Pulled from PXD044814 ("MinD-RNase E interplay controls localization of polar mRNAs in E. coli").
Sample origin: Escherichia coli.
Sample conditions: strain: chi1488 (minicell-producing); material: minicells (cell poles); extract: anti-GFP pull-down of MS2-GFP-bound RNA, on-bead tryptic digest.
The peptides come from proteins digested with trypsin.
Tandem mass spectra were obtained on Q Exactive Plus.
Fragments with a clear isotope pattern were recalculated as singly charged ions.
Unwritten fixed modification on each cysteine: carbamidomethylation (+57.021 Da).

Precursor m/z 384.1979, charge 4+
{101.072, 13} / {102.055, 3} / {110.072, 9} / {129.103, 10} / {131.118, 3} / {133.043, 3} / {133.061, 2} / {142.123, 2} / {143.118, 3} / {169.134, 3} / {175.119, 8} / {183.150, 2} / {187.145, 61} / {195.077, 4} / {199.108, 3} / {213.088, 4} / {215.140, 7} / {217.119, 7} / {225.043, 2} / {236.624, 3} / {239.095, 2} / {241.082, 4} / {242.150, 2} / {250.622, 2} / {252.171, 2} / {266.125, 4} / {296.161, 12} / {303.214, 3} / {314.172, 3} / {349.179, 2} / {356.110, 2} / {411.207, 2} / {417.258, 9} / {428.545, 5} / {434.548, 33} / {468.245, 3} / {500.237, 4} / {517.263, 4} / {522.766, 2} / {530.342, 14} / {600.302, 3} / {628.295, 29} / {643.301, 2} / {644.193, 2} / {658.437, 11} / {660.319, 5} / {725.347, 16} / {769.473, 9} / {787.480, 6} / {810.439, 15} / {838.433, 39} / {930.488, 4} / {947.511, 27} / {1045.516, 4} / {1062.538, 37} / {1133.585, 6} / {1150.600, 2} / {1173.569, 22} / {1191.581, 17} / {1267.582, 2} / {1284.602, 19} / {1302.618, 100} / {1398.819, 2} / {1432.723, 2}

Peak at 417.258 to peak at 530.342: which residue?
The distance between the peaks is 113.084, which fits the residue mass of leucine or isoleucine (L/I), 113.084.

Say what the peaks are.
101.072: Q immonium, 102.055: E immonium, 133.043: C(cam) immonium, 175.119: y1, 187.145: a2, 215.140: b2, 242.150: LQ internal, 303.214: y2, 417.258: y3, 522.766: y8-H2O++, 530.342: y4, 658.437: y5, 660.319: y10++, 769.473: y6-H2O, 787.480: y6, 930.488: y7-NH3, 947.511: y7, 1045.516: y8-NH3, 1062.538: y8, 1173.569: y9-H2O, 1191.581: y9, 1302.618: y10-NH3, 1432.723: y11

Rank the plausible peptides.
TLQEDCEKLNKR
Probability: 0.99

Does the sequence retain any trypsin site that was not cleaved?
Uncut after K8 and K11; total 2.

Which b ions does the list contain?
b2.

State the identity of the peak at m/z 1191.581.
Peak m/z 1191.581 -> y9: the last 9 residues (EDCEKLNKR), charge 1+.